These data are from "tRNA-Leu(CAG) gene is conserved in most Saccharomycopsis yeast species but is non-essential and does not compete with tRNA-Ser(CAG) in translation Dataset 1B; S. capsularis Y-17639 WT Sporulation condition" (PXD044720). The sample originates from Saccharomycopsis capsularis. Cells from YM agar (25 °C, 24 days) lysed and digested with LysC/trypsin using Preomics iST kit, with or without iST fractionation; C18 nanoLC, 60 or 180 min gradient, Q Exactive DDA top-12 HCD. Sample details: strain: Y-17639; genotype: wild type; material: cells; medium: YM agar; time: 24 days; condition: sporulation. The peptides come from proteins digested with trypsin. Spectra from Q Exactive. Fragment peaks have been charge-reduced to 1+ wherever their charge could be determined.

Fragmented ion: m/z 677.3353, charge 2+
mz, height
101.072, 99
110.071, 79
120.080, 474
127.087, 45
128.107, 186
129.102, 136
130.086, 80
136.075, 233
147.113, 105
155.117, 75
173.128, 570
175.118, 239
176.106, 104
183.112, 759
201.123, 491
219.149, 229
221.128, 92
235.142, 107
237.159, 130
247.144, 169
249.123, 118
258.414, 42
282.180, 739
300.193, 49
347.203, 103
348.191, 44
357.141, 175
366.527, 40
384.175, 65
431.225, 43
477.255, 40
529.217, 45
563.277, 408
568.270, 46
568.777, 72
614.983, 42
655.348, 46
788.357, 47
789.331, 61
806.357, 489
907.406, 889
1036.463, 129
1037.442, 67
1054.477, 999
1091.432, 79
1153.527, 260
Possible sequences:
#1 VTVFTQDSEATR, very high, 99%
Modified residues: none | Molecular formula: C57H92N16O22 | Share of listed intensity explained: 77% | Observed mass: 1352.656 Da | Residues the ladder does not order: V1-T2, Q6-D7, S8-E9, A10-T11
Peak assignments: y1+ at 175.118 | y3+ at 347.203 | y5+ at 563.277 | y7+ at 806.357 | y8+ at 907.406 | y9+ at 1054.477 | b2+ at 201.123 | b3+ at 300.193 | y7-H2O+ at 788.357 | y7-NH3+ at 789.331 | y9-H2O+ at 1036.463 | y9-NH3+ at 1037.442 | y10-H2O++ at 568.270 | b2-H2O+ at 183.112 | b3-H2O+ at 282.180 | a2+ at 173.128 | internal VF-CO at 219.149 | internal FT-CO at 221.128 | internal VF at 247.144 | internal FT at 249.123 | internal TVF at 348.191 | imm(Q) at 101.072 | imm(F) at 120.080